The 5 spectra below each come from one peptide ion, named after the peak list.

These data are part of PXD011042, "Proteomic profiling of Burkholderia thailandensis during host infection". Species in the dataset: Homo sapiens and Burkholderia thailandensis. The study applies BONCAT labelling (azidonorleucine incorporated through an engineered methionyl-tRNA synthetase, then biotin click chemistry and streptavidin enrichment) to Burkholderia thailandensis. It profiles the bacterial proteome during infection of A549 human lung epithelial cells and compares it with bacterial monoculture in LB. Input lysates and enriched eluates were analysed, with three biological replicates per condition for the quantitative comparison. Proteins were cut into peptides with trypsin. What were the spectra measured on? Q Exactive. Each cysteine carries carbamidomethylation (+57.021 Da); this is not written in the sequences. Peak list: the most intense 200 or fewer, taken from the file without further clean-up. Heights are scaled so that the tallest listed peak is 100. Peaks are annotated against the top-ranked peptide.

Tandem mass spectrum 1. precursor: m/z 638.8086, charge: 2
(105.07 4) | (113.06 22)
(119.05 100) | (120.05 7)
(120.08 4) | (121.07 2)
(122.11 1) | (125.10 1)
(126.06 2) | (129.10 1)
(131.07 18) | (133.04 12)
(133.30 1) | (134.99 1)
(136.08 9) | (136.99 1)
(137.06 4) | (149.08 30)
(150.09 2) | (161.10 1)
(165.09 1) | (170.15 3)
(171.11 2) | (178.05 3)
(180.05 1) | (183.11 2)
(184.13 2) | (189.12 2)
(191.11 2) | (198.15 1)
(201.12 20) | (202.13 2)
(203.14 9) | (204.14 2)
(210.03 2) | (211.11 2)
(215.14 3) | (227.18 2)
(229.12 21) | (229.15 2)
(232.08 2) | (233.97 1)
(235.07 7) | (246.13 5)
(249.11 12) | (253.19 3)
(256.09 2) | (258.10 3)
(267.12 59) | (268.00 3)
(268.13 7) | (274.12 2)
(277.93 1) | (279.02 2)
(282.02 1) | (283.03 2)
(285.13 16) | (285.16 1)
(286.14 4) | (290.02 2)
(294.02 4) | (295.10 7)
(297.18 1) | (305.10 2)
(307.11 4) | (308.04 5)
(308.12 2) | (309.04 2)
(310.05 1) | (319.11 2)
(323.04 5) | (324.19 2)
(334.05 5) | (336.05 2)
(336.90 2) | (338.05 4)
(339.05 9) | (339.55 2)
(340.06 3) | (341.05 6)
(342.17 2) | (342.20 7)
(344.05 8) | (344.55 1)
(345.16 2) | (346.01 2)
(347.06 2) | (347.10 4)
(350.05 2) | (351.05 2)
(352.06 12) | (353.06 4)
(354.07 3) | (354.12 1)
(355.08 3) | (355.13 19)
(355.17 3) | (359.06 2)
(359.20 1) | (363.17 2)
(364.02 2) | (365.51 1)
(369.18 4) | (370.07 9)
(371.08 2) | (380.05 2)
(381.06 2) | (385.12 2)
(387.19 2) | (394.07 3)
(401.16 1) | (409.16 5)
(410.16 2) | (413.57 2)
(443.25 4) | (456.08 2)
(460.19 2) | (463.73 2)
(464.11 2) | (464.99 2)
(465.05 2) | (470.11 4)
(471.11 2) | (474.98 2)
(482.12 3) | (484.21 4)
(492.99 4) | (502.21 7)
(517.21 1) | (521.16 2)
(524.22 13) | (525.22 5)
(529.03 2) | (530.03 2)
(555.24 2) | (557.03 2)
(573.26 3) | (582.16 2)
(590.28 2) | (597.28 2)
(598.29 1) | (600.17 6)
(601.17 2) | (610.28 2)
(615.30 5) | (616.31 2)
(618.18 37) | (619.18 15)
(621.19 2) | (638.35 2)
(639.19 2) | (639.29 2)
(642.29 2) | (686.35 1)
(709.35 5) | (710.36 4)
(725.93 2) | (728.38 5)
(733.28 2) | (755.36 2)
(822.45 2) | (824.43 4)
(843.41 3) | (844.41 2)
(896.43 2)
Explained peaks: immonium C(cam) (133.04) | a2 (201.12) | a2 13C (202.13) | y2 (203.14) | y2 13C (204.14) | b2-H2O (211.11) | b2 (229.12) | b3-H2O (324.19) | b3 (342.20) | y3-H2O (345.16) | y3 (363.17) | b4 (443.25) | b6-H2O (597.28) | b6-H2O 13C (598.29) | b6 (615.30) | b6 13C (616.31) | b7-H2O (710.36) | b7 (728.38) | b8 (843.41) | b8 13C (844.41) | b9-H2O (896.43)
Top hit: DLITDGLDACLA
Confidence in the match: high, 90%
Source protein: CobW/HypB/UreG, nucleotide-binding domain protein (C7S16_3399, A0AAW9D0I8)
Protein positions: 346-357

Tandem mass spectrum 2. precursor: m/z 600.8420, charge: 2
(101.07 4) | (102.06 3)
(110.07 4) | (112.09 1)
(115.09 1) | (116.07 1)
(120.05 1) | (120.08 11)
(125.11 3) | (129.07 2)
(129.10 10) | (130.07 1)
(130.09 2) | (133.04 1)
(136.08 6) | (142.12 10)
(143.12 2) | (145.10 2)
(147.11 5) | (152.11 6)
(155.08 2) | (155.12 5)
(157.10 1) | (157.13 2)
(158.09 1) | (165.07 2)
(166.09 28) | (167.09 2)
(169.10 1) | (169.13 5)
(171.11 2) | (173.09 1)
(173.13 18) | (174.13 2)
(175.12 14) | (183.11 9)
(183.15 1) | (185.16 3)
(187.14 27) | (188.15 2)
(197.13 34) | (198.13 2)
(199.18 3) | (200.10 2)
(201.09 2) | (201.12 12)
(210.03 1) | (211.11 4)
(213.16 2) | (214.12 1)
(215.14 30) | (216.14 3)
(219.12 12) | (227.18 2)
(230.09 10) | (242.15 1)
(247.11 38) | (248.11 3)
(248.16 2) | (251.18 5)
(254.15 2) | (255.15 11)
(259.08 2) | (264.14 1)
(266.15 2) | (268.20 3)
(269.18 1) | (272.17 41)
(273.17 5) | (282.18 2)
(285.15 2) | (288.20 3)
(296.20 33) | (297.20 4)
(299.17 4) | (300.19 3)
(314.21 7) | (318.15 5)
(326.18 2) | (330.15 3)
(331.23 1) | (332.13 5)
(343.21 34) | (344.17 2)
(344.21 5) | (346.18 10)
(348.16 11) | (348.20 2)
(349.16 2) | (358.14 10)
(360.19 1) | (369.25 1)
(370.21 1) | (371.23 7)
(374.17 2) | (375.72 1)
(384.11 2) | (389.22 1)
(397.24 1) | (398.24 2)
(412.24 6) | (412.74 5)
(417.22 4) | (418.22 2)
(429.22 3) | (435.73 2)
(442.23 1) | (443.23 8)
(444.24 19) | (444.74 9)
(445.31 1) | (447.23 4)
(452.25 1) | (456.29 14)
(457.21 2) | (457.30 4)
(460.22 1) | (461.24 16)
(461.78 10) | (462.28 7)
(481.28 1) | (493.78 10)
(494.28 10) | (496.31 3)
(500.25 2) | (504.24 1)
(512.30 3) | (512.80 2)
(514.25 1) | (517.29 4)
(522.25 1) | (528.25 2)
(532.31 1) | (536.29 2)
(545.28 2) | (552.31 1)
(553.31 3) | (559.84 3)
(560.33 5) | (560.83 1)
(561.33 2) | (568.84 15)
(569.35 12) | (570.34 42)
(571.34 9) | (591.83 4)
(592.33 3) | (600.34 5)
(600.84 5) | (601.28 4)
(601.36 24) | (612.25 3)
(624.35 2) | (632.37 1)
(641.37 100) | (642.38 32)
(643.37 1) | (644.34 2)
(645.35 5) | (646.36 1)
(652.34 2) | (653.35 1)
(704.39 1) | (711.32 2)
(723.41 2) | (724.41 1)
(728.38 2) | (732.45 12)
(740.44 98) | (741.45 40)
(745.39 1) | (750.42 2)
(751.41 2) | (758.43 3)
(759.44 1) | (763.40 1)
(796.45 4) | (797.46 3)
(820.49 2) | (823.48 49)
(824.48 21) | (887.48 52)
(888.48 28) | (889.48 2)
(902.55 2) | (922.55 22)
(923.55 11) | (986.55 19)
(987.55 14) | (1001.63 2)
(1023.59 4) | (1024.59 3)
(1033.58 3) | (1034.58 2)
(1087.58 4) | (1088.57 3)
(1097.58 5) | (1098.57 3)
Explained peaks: immonium R-NH3 (112.09) | internal VA-CO (143.12) | y1-NH3 (158.09) | internal AP (169.10) | internal VA (171.11) | internal TV-CO (173.13) | internal TV-CO 13C (174.13) | y1 (175.12) | internal TV-H2O (183.11) | a2 (187.14) | a2 13C (188.15) | b2-H2O (197.13) | b2-H2O 13C (198.13) | internal TV (201.12) | b2 (215.14) | b2 13C (216.14) | internal VM(ox)-CO (219.12) | internal VM(ox) (247.11) | internal VM(ox) 13C (248.11) | y2-NH3 (255.15) | y2 (272.17) | y2 13C (273.17) | internal LAP (282.18) | internal VAN (285.15) | b3-H2O (296.20) | b3-H2O 13C (297.20) | internal ANL (299.17) | b3 (314.21) | internal M(ox)VA (318.15) | y3-NH3 (326.18) | internal TVM(ox)-H2O (330.15) | y3 (343.21) | y3 13C (344.21) | internal VM(ox)V (346.18) | internal TVM(ox) (348.16) | internal TVM(ox) 13C (349.16) | internal ANLA (370.21) | b4-CH4SO (397.24) | internal VANL (398.24) | y8-CH4SO²⁺ (412.24) | y8-CH4SO²⁺ 13C (412.74) | internal VM(ox)VA (417.22) | internal VM(ox)VA 13C (418.22) | y8-NH3²⁺ (435.73) | b4-H2O (443.23) | y8²⁺ (444.24) | y8²⁺ 13C (444.74) | internal TVM(ox)V (447.23) | y4 (456.29) | y4 13C (457.30) | b4 (461.24) | y9-CH4SO²⁺ (461.78) | y9-CH4SO²⁺ 13C (462.28) | y9²⁺ (493.78) | y9²⁺ 13C (494.28) | b5-CH4SO (496.31) | y5-NH3 (553.31) | p-CH4SO²⁺ (568.84) | p-CH4SO²⁺ 13C (569.35) | y5 (570.34) | y5 13C (571.34) | p-H2O²⁺ (591.83) | p-H2O²⁺ 13C (592.33) | p²⁺ (600.84) | y6-NH3 (624.35) | y6 (641.37) | y6 13C (642.38) | y7-NH3 (723.41) | y7 (740.44) | y7 13C (741.45) | b7 (745.39) | y8-CH4SO (823.48) | y8-CH4SO 13C (824.48) | y8 (887.48) | y8 13C (888.48) | y8 13C2 (889.48) | y9-CH4SO (922.55) | y9-CH4SO 13C (923.55) | y9 (986.55) | y9 13C (987.55) | y10 (1087.58)
Top hit: LTVM(ox)VANLAPR
Confidence in the match: very high, 99%
Source protein: Methionine--tRNA ligase (metG, Q2T087)
Protein positions: 667-677

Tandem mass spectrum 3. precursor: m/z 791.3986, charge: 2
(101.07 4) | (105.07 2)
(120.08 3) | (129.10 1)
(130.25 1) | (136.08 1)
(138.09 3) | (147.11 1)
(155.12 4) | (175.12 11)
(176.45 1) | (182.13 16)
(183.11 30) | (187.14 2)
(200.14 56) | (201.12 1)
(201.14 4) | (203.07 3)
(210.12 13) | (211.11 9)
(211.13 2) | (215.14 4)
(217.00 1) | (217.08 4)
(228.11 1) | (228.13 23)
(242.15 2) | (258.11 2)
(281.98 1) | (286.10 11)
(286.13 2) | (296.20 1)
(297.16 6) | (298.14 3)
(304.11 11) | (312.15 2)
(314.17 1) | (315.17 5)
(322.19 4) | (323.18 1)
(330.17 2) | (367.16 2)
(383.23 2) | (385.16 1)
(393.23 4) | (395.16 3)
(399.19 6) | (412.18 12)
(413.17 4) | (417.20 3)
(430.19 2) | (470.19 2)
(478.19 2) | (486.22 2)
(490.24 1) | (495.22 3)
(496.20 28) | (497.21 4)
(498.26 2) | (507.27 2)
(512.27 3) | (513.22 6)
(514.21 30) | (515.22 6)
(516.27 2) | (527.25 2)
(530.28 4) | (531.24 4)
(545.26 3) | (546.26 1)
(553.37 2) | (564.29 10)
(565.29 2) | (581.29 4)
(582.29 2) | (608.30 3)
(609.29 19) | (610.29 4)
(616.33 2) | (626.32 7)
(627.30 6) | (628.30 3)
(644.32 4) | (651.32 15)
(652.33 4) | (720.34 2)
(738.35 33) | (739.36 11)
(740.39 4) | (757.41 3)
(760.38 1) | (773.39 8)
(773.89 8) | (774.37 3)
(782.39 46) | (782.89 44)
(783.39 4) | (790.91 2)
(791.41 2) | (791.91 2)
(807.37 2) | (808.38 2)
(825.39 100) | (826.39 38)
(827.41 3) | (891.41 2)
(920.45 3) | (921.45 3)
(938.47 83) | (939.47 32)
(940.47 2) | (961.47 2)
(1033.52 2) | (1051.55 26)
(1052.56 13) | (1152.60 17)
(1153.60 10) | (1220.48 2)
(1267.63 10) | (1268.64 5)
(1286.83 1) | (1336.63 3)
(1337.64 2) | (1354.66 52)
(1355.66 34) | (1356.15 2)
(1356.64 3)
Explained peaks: a1 (101.07) | immonium F (120.08) | y1 (175.12) | internal LS-H2O (183.11) | internal TL-CO (187.14) | a2 (200.14) | internal LS (201.12) | a2 13C (201.14) | internal SD (203.07) | b2-H2O (210.12) | b2-NH3 (211.11) | b2-H2O 13C (211.13) | internal TL (215.14) | internal DT (217.08) | b2 (228.13) | internal SDT-H2O (286.10) | b3-H2O (297.16) | b3-NH3 (298.14) | internal SDT (304.11) | internal DTL-H2O (312.15) | b3 (315.17) | y2 (322.19) | internal DTL (330.17) | y3 (393.23) | b4-H2O (412.18) | b4-NH3 (413.17) | internal SDTL (417.20) | b4 (430.19) | y4-NH3 (490.24) | y4 (507.27) | b5-NH3 (514.21) | b5-NH3 13C (515.22) | b5 (531.24) | y5 (564.29) | y5 13C (565.29) | b6-H2O (626.32) | b6-NH3 (627.30) | b6-NH3 13C (628.30) | b6 (644.32) | y6 (651.32) | y6 13C (652.33) | y7-H2O (720.34) | y7 (738.35) | y7 13C (739.36) | b7-NH3 (740.39) | b7 (757.41) | p-H2O²⁺ (782.39) | p-H2O²⁺ 13C (782.89) | p-H2O²⁺ 13C2 (783.39) | y8-H2O (807.37) | y8-H2O 13C (808.38) | y8 (825.39) | y8 13C (826.39) | y9-H2O (920.45) | y9-NH3 (921.45) | y9 (938.47) | y9 13C (939.47) | y9 13C2 (940.47) | y10 (1051.55) | y10 13C (1052.56) | y11 (1152.60) | y11 13C (1153.60) | y12 (1267.63) | y12 13C (1268.64) | y13 (1354.66) | y13 13C (1355.66)
Top hit: QVSDTLLSSSGNAFR
Confidence in the match: very high, 99%
Source protein: DUF502 domain-containing protein (C7S16_2912, A0AAW9CZE6)
Protein positions: 116-130

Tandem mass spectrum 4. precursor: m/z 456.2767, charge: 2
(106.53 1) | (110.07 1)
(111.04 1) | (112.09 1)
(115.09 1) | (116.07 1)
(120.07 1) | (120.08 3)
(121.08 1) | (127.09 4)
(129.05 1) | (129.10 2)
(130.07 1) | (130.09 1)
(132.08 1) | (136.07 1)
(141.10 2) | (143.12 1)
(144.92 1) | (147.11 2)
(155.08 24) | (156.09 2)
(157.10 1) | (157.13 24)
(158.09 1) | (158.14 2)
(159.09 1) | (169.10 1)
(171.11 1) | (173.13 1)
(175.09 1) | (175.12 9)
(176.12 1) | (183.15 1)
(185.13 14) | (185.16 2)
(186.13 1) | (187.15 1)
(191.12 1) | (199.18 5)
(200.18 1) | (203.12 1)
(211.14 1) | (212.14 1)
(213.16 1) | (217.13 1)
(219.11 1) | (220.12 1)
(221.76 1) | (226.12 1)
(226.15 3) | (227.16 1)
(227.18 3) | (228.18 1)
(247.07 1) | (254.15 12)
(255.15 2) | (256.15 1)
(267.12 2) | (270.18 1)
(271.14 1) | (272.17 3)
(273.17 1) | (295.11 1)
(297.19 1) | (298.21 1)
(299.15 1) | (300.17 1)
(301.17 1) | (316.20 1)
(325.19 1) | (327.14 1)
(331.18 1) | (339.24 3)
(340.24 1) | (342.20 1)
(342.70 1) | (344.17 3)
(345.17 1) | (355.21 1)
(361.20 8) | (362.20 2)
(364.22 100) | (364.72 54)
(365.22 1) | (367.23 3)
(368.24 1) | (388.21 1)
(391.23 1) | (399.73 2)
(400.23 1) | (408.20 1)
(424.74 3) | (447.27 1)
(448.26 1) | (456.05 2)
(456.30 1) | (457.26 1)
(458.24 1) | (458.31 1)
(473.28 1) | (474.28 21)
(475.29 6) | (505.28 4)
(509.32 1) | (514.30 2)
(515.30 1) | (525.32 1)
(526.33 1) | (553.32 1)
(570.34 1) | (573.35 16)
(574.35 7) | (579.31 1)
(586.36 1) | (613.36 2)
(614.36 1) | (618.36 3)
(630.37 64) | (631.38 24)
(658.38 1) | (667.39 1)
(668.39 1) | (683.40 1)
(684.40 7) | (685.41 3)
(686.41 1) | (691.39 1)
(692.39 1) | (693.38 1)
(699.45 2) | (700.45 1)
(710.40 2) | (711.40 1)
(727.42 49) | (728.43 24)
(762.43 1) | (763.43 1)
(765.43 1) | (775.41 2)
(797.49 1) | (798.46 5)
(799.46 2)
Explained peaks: immonium R-NH3 (112.09) | internal PG-CO (127.09) | internal GV-CO (129.10) | internal AP-CO (141.10) | internal PG (155.08) | internal PG 13C (156.09) | internal GV (157.10) | a2 (157.13) | y1-NH3 (158.09) | a2 13C (158.14) | immonium W (159.09) | internal AP (169.10) | y1 (175.12) | y1 13C (176.12) | b2 (185.13) | internal VI-CO (185.16) | b2 13C (186.13) | internal VI (213.16) | internal APG (226.12) | internal PGV (254.15) | internal PGV 13C (255.15) | internal GVI (270.18) | internal IW (300.17) | internal APGV (325.19) | y2-NH3 (344.17) | y2-NH3 13C (345.17) | y2 (361.20) | y2 13C (362.20) | y6²⁺ (364.22) | y6²⁺ 13C (364.72) | y6²⁺ 13C2 (365.22) | internal PGVI (367.23) | internal PGVI 13C (368.24) | y7²⁺ (399.73) | y7²⁺ 13C (400.23) | y3 (474.28) | y3 13C (475.29) | internal PGVIW (553.32) | y4 (573.35) | y4 13C (574.35) | y5 (630.37) | y5 13C (631.38) | y6-NH3 (710.40) | y6-NH3 13C (711.40) | y6 (727.42) | y6 13C (728.43) | y7 (798.46) | y7 13C (799.46)
Top hit: IAPGVIWR
Confidence in the match: very high, 99%
Source protein: ATP synthase subunit alpha 1 (atpA1, Q2STE7)
Protein positions: 132-139

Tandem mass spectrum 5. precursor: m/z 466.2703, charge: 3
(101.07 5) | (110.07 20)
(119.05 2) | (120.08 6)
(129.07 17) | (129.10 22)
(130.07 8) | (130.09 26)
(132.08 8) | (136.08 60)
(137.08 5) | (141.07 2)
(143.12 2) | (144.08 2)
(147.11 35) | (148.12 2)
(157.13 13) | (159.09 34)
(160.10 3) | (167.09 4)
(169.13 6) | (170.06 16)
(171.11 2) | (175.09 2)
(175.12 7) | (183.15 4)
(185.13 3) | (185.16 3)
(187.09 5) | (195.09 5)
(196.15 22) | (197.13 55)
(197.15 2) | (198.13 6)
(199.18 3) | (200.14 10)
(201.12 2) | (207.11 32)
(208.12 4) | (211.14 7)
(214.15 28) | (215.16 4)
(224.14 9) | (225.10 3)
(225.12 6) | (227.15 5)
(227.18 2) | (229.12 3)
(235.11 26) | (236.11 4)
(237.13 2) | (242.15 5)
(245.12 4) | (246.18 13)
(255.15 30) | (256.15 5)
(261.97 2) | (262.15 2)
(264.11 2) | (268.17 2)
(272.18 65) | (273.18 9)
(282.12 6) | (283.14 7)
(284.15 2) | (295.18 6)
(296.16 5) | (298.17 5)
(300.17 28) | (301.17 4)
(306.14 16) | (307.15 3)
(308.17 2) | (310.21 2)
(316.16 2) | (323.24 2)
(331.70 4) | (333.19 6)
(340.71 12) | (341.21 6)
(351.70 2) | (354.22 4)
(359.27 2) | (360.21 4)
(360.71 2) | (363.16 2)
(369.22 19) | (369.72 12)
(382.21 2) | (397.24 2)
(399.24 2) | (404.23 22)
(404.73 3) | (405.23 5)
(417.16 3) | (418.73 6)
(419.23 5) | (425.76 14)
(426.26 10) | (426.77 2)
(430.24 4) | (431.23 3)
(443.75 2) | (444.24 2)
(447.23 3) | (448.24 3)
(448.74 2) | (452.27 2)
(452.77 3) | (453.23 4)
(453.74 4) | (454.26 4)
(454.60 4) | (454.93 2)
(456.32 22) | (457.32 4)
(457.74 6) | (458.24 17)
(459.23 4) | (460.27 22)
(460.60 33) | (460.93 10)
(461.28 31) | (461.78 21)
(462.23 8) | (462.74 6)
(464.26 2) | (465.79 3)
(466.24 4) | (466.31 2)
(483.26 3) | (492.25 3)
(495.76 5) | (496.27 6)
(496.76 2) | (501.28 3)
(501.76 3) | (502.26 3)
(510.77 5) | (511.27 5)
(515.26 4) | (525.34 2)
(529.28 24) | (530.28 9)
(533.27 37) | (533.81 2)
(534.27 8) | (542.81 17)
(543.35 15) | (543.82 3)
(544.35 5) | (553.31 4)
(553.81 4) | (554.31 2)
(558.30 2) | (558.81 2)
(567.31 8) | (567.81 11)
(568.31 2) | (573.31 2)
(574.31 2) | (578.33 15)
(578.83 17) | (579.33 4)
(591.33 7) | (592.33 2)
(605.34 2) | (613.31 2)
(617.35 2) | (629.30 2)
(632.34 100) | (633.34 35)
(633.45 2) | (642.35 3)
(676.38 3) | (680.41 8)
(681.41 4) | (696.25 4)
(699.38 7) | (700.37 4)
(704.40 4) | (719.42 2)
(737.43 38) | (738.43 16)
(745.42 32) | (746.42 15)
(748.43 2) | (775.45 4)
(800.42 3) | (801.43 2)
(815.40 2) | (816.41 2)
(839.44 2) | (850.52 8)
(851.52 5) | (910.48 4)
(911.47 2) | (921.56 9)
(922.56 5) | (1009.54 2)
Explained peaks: a1 (101.07) | immonium H (110.07) | y1-H2O (129.10) | y1-NH3 (130.09) | immonium Y (136.08) | immonium Y 13C (137.08) | internal IG-CO (143.12) | y1 (147.11) | y1 13C (148.12) | internal IA-CO (157.13) | internal GH-CO (167.09) | internal IG (171.11) | internal PL-CO (183.15) | internal IA (185.13) | internal GH (195.09) | internal AY-CO (207.11) | internal AY-CO 13C (208.12) | internal PL (211.14) | a2 (214.15) | a2 13C (215.16) | b2-H2O (224.14) | internal HS (225.10) | b2-NH3 (225.12) | internal AY (235.11) | internal AY 13C (236.11) | b2 (242.15) | y2 (246.18) | internal GHS-H2O (264.11) | y5²⁺ (272.18) | internal GHS (282.12) | b3-H2O (295.18) | b3-NH3 (296.16) | internal SPL (298.17) | internal AYA (306.14) | internal AYA 13C (307.15) | internal IGH (308.17) | internal PLV (310.21) | y6-H2O²⁺ (331.70) | y6²⁺ (340.71) | y6²⁺ 13C (341.21) | y3 (359.27) | y7-H2O²⁺ (360.21) | y7-H2O²⁺ 13C (360.71) | y7²⁺ (369.22) | y7²⁺ 13C (369.72) | internal SPLV (397.24) | b8-H2O²⁺ (418.73) | internal IAYA (419.23) | y8²⁺ (425.76) | y8²⁺ 13C (426.26) | y8²⁺ 13C2 (426.77) | y9-H2O²⁺ (452.27) | y9-H2O²⁺ 13C (452.77) | y4 (456.32) | y4 13C (457.32) | b4-H2O (458.24) | b4-NH3 (459.23) | p-H2O³⁺ (460.27) | p-H2O³⁺ 13C (460.60) | p-H2O³⁺ 13C2 (460.93) | y9²⁺ (461.28) | y9²⁺ 13C (461.78) | b10-H2O²⁺ (510.77) | b10-H2O²⁺ 13C (511.27) | y5-H2O (525.34) | b5-H2O (529.28) | b5-H2O 13C (530.28) | y10-H2O²⁺ (533.81) | y10²⁺ (542.81) | y5 (543.35) | y5 13C (544.35) | b11-H2O²⁺ (567.31) | b11-H2O²⁺ 13C (567.81) | b11-H2O²⁺ 13C2 (568.31) | y11²⁺ (578.33) | y11²⁺ 13C (578.83) | y11²⁺ 13C2 (579.33) | y6 (680.41) | y6 13C (681.41) | b7-H2O (699.38) | b7-NH3 (700.37) | y7-H2O (719.42) | y7 (737.43) | y7 13C (738.43) | y8 (850.52) | y8 13C (851.52) | y9 (921.56) | y9 13C (922.56)
Top hit: QIAYAIGHSPLVK
Confidence in the match: very high, 99%
Source protein: Arginine biosynthesis bifunctional protein ArgJ (argJ, A0AAW9CZL9)
Protein positions: 305-317